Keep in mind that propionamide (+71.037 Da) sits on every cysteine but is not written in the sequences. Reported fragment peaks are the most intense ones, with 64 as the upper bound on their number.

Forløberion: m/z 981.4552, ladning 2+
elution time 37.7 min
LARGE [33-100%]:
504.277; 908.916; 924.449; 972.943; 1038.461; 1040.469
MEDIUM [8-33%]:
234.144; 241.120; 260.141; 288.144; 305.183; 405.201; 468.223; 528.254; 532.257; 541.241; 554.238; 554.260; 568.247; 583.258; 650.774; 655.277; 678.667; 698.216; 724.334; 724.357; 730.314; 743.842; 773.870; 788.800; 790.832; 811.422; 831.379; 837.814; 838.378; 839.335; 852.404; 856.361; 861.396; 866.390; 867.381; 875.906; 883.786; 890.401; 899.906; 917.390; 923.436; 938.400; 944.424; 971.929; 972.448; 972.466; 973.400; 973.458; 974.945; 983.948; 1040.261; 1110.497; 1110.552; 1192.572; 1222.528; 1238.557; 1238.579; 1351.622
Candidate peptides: {"CLEHGIQADGTFDAQASK": 0.85, "anything else": 0.15}
Modifications: only the fixed ones
Formula: C82H128N24O30S
Calculated mass: 1960.8949 Da
Cleavages seen: 8 of 17
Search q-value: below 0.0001
Source protein: Tubulin alpha-8 chain (TUBA8, Q9NY65)
Taxon: Homo sapiens
Order not shown by the fragments: C1-H4, G5-I6, G10-D13, A14-Q15, S17-K18
Peaks accounted for: precursor-NH3²⁺ 972.94, y9 924.45, y5 504.28, b9 1038.46, b8 923.44, b7 852.40, b16-NH3²⁺ 856.36, precursor-H2O²⁺ 972.45, y11 1110.50, b6 724.33, a2 260.14, y3 305.18, y2 234.14, b4 554.24, y12 1238.56

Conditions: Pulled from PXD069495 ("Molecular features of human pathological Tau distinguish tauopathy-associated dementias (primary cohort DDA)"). Organism of origin: Homo sapiens. For digestion, trypsin was used. The experiment used timsTOF Pro as its mass spectrometer.